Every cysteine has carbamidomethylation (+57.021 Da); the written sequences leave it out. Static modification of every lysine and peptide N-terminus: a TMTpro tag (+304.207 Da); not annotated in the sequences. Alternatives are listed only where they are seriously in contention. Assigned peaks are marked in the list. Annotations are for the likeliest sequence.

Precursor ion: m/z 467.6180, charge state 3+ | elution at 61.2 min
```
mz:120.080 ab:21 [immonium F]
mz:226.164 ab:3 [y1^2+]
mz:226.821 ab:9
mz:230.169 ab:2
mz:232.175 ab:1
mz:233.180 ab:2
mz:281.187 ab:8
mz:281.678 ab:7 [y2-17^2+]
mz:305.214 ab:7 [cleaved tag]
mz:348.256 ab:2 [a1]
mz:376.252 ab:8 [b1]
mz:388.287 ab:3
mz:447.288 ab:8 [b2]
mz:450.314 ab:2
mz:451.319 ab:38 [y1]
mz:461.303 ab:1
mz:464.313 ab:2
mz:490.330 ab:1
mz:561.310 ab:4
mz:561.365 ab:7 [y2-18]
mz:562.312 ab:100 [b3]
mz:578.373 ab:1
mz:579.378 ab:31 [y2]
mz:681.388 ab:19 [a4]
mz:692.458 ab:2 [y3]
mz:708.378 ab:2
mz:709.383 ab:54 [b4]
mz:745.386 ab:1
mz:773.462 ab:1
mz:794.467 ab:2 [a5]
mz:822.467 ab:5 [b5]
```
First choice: AADFIQK (0.99)
PTMs: only the fixed ones
Calculated mass: 1399.8320 Da
Mass error: +0.1 ppm
Explained intensity: 88%
From protein: Cell wall surface anchor family protein (Bd2872, Q6MJA9)
Taxon: Bdellovibrio bacteriovorus

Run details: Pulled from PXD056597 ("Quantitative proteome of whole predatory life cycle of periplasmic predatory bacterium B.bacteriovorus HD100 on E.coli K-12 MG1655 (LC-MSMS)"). In terms of species, the sample is from Bdellovibrio bacteriovorus HD100. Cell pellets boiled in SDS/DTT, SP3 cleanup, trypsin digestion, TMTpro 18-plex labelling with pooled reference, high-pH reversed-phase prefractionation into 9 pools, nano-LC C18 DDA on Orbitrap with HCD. The sample: strain: HD100 and K-12 MG1655; material: cell pellet; genotype: wild type; medium: Ca/HEPES buffer. The protein sample was treated with trypsin for digestion. Measurements were performed with Orbitrap Fusion Lumos as the instrument.